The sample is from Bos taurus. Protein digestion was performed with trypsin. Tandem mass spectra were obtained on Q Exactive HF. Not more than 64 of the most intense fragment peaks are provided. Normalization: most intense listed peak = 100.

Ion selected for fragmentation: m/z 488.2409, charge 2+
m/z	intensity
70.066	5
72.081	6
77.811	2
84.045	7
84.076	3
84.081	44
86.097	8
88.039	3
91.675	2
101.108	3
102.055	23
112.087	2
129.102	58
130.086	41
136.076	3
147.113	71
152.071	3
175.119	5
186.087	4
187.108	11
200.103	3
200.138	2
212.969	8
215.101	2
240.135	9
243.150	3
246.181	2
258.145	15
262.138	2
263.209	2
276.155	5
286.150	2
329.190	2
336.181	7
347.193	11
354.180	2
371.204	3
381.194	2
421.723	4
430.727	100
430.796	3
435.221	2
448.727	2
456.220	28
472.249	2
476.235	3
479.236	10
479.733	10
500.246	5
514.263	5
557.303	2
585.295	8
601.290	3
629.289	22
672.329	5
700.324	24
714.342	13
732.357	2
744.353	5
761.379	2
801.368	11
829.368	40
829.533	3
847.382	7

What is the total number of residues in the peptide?
A total of 8 residues.

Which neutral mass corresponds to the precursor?
(m/z − 1.00728) × 2 = 974.467 Da.

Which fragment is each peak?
{"147.113": "y1", "276.155": "y2", "347.193": "y3", "476.235": "y4", "761.379": "y6", "381.194": "y6^2", "430.727": "y7^2", "215.101": "b2", "371.204": "b3", "500.246": "b4", "629.289": "b5", "700.324": "b6", "829.368": "b7", "129.102": "y1-H2O", "130.086": "y1-NH3", "258.145": "y2-H2O", "744.353": "y6-NH3", "421.723": "y7-H2O^2", "354.180": "b3-NH3", "88.039": "a1", "187.108": "a2", "472.249": "a4", "601.290": "a5", "672.329": "a6", "801.368": "a7", "479.236": "prec-H2O^2", "479.733": "prec-NH3^2", "286.150": "RE internal", "514.263": "VREE internal", "72.081": "V immonium", "84.045": "E-H2O immonium", "84.081": "K-NH3 immonium", "101.108": "K immonium", "102.055": "E immonium", "112.087": "R-NH3 immonium"}

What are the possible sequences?
DVREEAEK
Reliability: 99%
Runners-up: -